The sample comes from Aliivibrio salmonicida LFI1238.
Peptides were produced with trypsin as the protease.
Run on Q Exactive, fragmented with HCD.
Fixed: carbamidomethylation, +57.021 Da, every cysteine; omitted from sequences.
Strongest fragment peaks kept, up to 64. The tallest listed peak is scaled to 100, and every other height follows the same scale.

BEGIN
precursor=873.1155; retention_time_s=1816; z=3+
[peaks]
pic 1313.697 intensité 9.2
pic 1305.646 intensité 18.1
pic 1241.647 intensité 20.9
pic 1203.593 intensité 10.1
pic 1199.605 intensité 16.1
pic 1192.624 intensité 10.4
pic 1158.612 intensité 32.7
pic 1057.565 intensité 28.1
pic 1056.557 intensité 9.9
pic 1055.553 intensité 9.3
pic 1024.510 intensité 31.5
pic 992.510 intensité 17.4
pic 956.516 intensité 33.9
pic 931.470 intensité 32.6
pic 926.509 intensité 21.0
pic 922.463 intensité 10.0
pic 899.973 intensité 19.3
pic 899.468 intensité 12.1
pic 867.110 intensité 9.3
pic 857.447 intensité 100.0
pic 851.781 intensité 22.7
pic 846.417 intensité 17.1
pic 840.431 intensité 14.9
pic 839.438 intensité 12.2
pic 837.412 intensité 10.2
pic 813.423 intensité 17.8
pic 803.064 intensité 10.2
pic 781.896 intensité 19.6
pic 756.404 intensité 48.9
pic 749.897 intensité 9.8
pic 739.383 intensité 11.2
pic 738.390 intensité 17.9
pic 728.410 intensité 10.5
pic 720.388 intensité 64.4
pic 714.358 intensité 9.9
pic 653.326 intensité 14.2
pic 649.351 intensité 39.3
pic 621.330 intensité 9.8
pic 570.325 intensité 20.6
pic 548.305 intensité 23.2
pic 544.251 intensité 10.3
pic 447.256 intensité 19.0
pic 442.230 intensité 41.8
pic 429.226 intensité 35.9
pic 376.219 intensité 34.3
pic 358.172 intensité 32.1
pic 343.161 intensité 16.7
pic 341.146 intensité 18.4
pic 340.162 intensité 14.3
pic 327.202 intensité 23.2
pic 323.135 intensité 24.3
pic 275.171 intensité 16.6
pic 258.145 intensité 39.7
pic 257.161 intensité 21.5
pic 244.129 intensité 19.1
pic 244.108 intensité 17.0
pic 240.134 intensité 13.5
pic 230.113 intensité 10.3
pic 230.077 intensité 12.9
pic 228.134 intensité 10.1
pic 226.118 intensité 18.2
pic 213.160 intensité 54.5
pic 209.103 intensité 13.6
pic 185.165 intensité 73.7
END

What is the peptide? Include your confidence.
1. VLNDKWGIESGLM[+15.9949]TTVHATTATQK (0.99)

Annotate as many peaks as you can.
* 857.447 = y8+
* 185.165 = a2+
* 720.388 = y7+
* 213.160 = b2+
* 756.404 = b6+
* 442.230 = b4+
* 258.145 = y2-NH3+
* 649.351 = y6+
* 429.226 = y8++
* 376.219 = y3+
* 956.516 = y9+
* 1158.612 = y11+
* 931.470 = y18++
* 358.172 = int(NDK)
* 1024.510 = y19++
* 1057.565 = y10+
* 548.305 = y5+
* 327.202 = b3+
* 851.781 = precursor-CH4SO+++
* 257.161 = y2-H2O+
* 926.509 = b8+
* 1241.647 = y12-CH4SO+
* 570.325 = b5+
* 781.896 = y15++
* 899.973 = y18-CH4SO++ isotope
* 244.129 = int(DK)
* 447.256 = y4+
* 1305.646 = y12+
* 813.423 = b7+
* 992.510 = y19-CH4SO++
* 846.417 = y16++
* 244.108 = int(WG)
* 343.161 = int(LND)
* 275.171 = y2+
* 1199.605 = b11+
* 653.326 = y12++
* 209.103 = int(HA)
* 230.077 = int(ND)
* 839.438 = y8-H2O+
* 899.468 = y18-CH4SO++
* 739.383 = b6-NH3+
* 728.410 = a6+
* 544.251 = int(NDKW)
* 230.113 = int(TQ)
* 837.412 = y16-H2O++
* 228.134 = int(LN)
* 922.463 = y18-H2O++
* 1056.557 = b9+ isotope
* 621.330 = y12-CH4SO++
* 749.897 = y15-CH4SO++
* 1055.553 = b9+
* 867.110 = precursor-H2O+++

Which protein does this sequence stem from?
Glyceraldehyde-3-phosphate dehydrogenase (gap, B6ENP0), residues 160 to 183.

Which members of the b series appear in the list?
b2, b3, b4, b5, b6, b7, b8, b9 and b11.

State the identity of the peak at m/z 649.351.
The ion y6+ accounts for m/z 649.351: the last 6 residues (TTATQK), charge 1+.

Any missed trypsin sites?
The chain stayed uncut after K5, which makes 1.